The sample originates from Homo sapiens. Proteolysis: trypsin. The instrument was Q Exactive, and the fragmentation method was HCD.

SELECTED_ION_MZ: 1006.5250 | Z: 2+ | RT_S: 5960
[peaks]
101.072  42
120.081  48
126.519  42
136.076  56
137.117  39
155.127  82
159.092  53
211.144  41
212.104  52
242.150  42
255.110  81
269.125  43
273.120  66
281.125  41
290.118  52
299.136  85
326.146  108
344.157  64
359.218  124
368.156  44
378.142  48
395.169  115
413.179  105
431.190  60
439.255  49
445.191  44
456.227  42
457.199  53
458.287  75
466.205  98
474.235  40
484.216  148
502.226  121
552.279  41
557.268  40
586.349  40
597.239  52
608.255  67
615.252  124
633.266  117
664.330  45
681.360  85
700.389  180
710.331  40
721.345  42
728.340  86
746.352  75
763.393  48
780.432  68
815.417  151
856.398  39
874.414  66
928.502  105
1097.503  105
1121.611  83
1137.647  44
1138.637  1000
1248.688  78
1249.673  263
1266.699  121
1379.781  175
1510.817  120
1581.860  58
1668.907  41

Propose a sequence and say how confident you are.
AGGSASAMLQPLLDNQVGFK(+8.01)
Estimated confidence: 0.99

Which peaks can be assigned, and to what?
- y1, 155.127
- y3, 359.218
- y4, 458.287
- y5, 586.349
- y6, 700.389
- y7, 815.417
- y8, 928.502
- y10, 1138.637
- y11, 1266.699
- y12, 1379.781
- y13, 1510.817
- y14, 1581.860
- b4, 273.120
- b5, 344.157
- b6, 431.190
- b7, 502.226
- b8, 633.266
- b9, 746.352
- b10, 874.414
- y1-H2O, 137.117
- y10-NH3, 1121.611
- y11-H2O, 1248.688
- y11-NH3, 1249.673
- b4-H2O, 255.110
- b5-H2O, 326.146
- b6-H2O, 413.179
- b7-H2O, 484.216
- b8-H2O, 615.252
- b9-H2O, 728.340
- b10-H2O, 856.398
- a2, 101.072
- a7, 474.235
- int PL, 211.144
- int LQ, 242.150
- int SAM, 290.118
- int PLLD, 439.255
- int PLLDNQ, 681.360
- imm. F, 120.081

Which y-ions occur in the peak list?
y1, y3, y4, y5, y6, y7, y8, y10, y11, y12, y13 and y14.

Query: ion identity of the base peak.
Peak at m/z 1138.637, assigned y10: the last 10 residues (PLLDNQVGFK), charge 1+.

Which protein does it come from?
Proteasome subunit beta type-1 (PSMB1, P20618), residues 165 to 184.